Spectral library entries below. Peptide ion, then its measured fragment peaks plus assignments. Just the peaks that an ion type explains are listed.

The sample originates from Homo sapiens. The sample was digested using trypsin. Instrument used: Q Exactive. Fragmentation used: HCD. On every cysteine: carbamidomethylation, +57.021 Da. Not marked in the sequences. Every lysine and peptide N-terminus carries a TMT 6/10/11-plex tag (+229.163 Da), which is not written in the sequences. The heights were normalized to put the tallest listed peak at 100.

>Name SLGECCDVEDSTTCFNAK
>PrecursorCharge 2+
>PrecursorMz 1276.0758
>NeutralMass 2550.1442
133.043 = 4 "immonium C(cam)"
230.170 = 100 "whole tag"
289.207 = 10 "a1"
317.203 = 52 "b1"
347.101 = 5 "GEC internal"
376.276 = 38 "y1"
402.292 = 11 "a2"
430.287 = 19 "b2"
436.096 = 13 "CCD internal"
447.314 = 27 "y2"
487.311 = 15 "b3"
561.356 = 20 "y3"
588.357 = 21 "a4"
616.352 = 24 "b4"
708.425 = 14 "y4"
748.388 = 11 "a5"
776.382 = 12 "b5"
868.459 = 7 "y5"
908.423 = 6 "a6"
936.411 = 9 "b6"
969.503 = 11 "y6"
1051.441 = 43 "b7"
1122.512 = 6 "a8"
1150.511 = 5 "b8"
1157.586 = 8 "y8"
1279.558 = 5 "b9"
1394.581 = 11 "b10"
1395.583 = 12 "b10 13C"
Match confidence: 0.99

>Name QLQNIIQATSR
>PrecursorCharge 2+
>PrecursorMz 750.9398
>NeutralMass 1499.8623
101.071 = 8 "immonium Q"
112.087 = 7 "immonium R-NH3"
158.092 = 15 "y1-NH3"
175.119 = 50 "y1"
200.103 = 9 "QA internal"
228.134 = 7 "NI internal"
230.170 = 97 "whole tag"
242.150 = 16 "LQ internal"
243.109 = 7 "QN internal"
245.124 = 13 "y2-NH3"
262.151 = 11 "y2"
330.234 = 42 "a1"
346.172 = 12 "y3-NH3"
356.193 = 20 "LQN internal"
358.229 = 92 "b1"
363.198 = 8 "y3"
417.210 = 7 "y4-NH3"
434.236 = 17 "y4"
443.318 = 12 "a2"
469.277 = 11 "LQNI internal"
471.314 = 33 "b2"
545.268 = 7 "y5-NH3"
562.295 = 13 "y5"
599.373 = 35 "b3"
675.379 = 20 "y6"
685.417 = 9 "a4"
713.416 = 100 "b4"
741.935 = 7 "precursor-H2O 2+"
742.427 = 27 "precursor-NH3 2+"
788.464 = 14 "y7"
798.504 = 21 "a5"
809.474 = 7 "b5-NH3"
826.500 = 63 "b5"
885.480 = 8 "y8-NH3"
902.507 = 25 "y8"
939.585 = 39 "b6"
1013.539 = 10 "y9-NH3"
1030.564 = 37 "y9"
1067.641 = 16 "b7"
1138.681 = 7 "b8"
1143.649 = 60 "y10"
Match confidence: 0.99